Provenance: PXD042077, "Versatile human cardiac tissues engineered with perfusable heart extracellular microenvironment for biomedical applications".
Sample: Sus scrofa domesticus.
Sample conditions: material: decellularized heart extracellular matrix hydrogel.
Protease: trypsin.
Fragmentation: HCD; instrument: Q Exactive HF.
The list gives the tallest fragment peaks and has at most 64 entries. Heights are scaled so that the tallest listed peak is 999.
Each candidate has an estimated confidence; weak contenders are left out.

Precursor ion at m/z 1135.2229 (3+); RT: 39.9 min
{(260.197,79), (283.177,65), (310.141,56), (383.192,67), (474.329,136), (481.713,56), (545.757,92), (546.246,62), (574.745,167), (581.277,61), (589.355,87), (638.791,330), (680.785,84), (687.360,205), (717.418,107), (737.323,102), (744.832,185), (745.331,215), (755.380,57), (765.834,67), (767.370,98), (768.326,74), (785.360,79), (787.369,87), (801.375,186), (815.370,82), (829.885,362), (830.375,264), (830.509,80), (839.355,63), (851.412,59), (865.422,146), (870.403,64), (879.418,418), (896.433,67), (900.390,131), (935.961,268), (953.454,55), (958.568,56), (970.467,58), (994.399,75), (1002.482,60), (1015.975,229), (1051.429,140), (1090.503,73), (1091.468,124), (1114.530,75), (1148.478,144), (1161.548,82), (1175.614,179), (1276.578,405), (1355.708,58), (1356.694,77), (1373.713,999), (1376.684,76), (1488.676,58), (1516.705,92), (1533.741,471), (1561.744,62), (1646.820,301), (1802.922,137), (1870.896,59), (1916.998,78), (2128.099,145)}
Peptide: [Carbamidomethyl]-KPPDAGGC[Carbamidomethyl]LHADPDLGVLC[Carbamidomethyl]PTGC[Carbamidomethyl]QLQDTLLK 70%
Fragment matches:
260.197	y2
283.177	b2
310.141	int. PPD
383.192	int. PDLG
474.329	y4
545.757	b10²⁺
581.277	b11²⁺
589.355	y5
638.791	b12²⁺
687.360	y12²⁺
717.418	y6
744.832	b14²⁺
745.331	b14²⁺ M+1
767.370	y13²⁺
801.375	b15²⁺
829.885	b16²⁺
879.418	b17²⁺
935.961	b18²⁺
953.454	b9
958.568	y8
1015.975	b19²⁺
1090.503	b10
1161.548	b11
1175.614	y10
1276.578	b12
1355.708	y12-H2O
1356.694	y12-NH3
1373.713	y12
1516.705	y13-NH3
1533.741	y13
1646.820	y14
1802.922	y16
2128.099	y19